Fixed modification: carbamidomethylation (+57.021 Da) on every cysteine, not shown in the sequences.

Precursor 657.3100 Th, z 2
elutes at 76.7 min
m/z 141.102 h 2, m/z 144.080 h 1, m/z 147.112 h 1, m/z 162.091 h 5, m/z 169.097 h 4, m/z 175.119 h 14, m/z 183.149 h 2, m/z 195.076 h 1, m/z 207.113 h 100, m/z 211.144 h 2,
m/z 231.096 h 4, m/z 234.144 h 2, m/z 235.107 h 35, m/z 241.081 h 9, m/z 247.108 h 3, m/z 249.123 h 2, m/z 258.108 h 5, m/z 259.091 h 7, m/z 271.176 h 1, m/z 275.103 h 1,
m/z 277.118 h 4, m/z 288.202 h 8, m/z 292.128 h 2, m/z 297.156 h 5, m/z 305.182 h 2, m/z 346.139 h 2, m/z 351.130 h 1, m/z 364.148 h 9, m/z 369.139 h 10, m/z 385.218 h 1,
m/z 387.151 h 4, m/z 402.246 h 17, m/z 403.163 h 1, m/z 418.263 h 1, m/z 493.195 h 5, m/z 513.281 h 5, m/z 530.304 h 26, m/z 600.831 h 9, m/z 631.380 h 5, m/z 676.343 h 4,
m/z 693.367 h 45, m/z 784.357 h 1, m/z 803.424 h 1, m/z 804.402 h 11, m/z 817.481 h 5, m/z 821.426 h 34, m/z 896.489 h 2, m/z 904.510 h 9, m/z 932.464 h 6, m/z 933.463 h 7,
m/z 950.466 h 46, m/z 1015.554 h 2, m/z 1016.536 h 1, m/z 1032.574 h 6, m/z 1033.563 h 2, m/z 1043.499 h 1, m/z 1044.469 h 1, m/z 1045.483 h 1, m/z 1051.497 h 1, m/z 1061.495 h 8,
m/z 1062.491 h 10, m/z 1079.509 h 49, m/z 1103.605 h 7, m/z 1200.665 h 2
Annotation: 175.119 is y1+, 288.202 is y2+, 402.246 is y3+, 530.304 is y4+, 693.367 is y5+, 821.426 is y6+, 950.466 is y7+, 1079.509 is y8+, 235.107 is b2+, 364.148 is b3+, 493.195 is b4+, 271.176 is y2-NH3+, 385.218 is y3-NH3+, 513.281 is y4-NH3+, 676.343 is y5-NH3+, 804.402 is y6-NH3+, 932.464 is y7-H2O+, 1061.495 is y8-H2O+, 1062.491 is y8-NH3+, 346.139 is b3-H2O+, 207.113 is a2+, 231.096 is int(EE-CO), 241.081 is int(EE-H2O), 249.123 is int(FE-CO), 258.108 is int(EQ), 259.091 is int(EE), 277.118 is int(FE), 292.128 is int(QY), 369.139 is int(EEQ-H2O), 387.151 is int(EEQ), 933.463 is y7-H2O+ isotope
Top hit: SFEEQYQNLR
Confidence in the match: very strong
Mods: none
Elemental formula: C57H84N16O20
Theoretical neutral mass: 1312.6048 Da
Share of listed intensity explained: 84%
Bond coverage: 8 of 9
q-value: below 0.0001
Protein: DUF4375 domain-containing protein (B9G79_10655, A0A1Z3N945)
Location: 68-77
Residues the ladder does not order: S1-F2
Probably co-isolated: IPAQSSVVNLASK/2 at m/z 657.37, with 147.112 is y1+, 211.144 is b2+, 234.144 is y2+, 305.182 is y3+, 418.263 is y4+, 631.380 is y6+, 817.481 is y8+, 904.510 is y9+, 1032.574 is y10+, 1103.605 is y11+, 1200.665 is y12+

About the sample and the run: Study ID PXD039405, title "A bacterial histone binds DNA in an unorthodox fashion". The sample: organism: Bdellovibrio bacteriovorus; material: cells; extract: whole cell extract; method: Q Exactive, HCD, 120 min gradient. Protein digestion was performed with trypsin. Precursor fragmentation: HCD.